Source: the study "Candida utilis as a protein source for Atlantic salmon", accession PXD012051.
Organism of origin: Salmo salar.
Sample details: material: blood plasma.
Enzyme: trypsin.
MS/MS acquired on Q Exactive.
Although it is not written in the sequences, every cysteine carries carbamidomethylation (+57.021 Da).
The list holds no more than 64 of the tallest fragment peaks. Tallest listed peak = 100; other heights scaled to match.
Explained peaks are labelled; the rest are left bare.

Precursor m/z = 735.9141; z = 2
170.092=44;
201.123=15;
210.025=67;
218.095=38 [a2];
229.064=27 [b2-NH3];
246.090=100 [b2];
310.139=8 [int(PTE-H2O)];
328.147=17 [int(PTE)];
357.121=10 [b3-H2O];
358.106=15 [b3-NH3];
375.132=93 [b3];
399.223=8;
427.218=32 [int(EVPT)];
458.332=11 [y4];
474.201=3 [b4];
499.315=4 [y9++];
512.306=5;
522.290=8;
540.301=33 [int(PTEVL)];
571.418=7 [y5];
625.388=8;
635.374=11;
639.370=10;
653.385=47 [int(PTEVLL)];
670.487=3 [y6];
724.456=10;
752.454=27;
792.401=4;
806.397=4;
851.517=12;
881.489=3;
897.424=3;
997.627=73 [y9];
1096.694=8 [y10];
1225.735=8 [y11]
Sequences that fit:
1. NMEVPTEVLLVVK | high
Modifications: none; Formula: C66H115N15O20S; Monoisotopic mass: 1469.8164 Da; Protein's organism: Salmo salar; Precursor neutral mass: 1469.814 Da; Cleavage: one end was not made by the enzyme